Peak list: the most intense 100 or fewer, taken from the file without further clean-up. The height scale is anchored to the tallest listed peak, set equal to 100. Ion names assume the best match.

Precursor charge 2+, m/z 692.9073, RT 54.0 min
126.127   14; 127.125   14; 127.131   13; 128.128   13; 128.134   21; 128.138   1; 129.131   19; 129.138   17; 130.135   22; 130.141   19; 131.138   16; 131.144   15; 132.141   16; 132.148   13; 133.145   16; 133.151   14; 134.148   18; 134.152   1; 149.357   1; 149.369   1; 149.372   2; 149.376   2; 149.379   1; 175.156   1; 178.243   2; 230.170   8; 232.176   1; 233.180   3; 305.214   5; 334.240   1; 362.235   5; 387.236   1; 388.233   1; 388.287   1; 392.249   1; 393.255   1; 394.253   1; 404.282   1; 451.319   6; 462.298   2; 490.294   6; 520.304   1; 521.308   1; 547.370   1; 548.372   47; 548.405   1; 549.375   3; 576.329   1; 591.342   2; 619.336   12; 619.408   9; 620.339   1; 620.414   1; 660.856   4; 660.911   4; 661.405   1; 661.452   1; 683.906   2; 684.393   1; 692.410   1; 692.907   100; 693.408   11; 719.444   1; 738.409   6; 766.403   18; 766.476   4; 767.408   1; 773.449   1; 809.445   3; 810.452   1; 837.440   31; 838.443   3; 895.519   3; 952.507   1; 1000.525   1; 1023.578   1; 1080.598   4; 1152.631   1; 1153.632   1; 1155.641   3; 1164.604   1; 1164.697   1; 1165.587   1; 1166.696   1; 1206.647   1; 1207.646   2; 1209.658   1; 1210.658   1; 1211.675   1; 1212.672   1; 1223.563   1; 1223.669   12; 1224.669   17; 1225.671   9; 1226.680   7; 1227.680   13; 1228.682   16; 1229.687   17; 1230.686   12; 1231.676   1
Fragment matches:
y1	451.319
y2	548.372
y3	619.408
y4	766.476
y5	895.519
y6	1023.578
b1	362.235
b2	490.294
b3	619.336
b4	766.403
b5	837.440
a1	334.240
a2	462.298
a3	591.342
a4	738.409
a5	809.445
precursor-H2O^2	683.906
precursor-NH3^2	684.393
precursor^2	692.907
cleaved tag	305.214
reporter ion	126.127
reporter ion	127.125
reporter ion	127.131
reporter ion	128.128
reporter ion	128.134
reporter ion	128.138
reporter ion	129.131
reporter ion	129.138
reporter ion	130.135
reporter ion	130.141
reporter ion	131.138
reporter ion	131.144
reporter ion	132.141
reporter ion	132.148
reporter ion	133.145
reporter ion	133.151
reporter ion	134.148
reporter ion	134.152
y2 isotope	549.375
b3 isotope	620.339
y3 isotope	620.414
precursor^2 isotope	693.408
b4 isotope	767.408
a5 isotope	810.452
b5 isotope	838.443
Candidate: (+304.21)-GQEFAPK(+304.21) (very strong, 99%)
Chemical formula: C51[13C]14H103N11[15N]4O17; Calculated mass: 1383.8007 Da; Share of listed intensity explained: 76%; Protein's organism: Homo sapiens; Neutral mass: 1383.800 Da

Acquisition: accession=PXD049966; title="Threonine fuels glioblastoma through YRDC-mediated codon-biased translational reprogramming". The sample originates from Homo sapiens. Sample details: strain: GSC456; material: glioblastoma stem cells; health: glioblastoma; fraction: 04. Peptides were generated by digestion with trypsin. Instrument = Orbitrap Fusion Lumos; fragmentation = HCD.